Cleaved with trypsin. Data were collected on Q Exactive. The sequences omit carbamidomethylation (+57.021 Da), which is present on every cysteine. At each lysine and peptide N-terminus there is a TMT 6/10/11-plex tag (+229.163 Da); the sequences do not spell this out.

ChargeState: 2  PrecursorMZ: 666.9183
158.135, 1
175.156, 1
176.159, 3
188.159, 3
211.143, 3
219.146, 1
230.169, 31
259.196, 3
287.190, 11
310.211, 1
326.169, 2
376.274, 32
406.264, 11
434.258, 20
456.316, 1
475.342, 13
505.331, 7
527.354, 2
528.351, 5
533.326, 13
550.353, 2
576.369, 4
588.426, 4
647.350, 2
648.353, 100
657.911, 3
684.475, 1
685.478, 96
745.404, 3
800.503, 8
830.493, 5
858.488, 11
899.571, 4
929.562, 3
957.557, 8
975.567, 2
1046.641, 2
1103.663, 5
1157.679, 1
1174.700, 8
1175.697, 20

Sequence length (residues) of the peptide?
It has 8 residues.

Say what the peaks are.
mz,ion
648.353,b4
685.478,y4
376.274,y1
230.169,cleaved tag
434.258,b2
475.342,y2
533.326,b3
858.488,b6
287.190,b1
406.264,a2
800.503,y5
957.557,b7
505.331,a3
830.493,a6
588.426,y3
899.571,y6
745.404,b5
259.196,a1
211.143,internal-PL
929.562,a7
657.911,p-H2O^2
1046.641,y7
326.169,internal-DPL
310.211,internal-PLV

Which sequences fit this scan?
GFVDPLVK
Confidence in the match: secure, 99%

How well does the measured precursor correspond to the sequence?
The theoretical value, m/z 666.9182, yields a relative error of +0.1 ppm.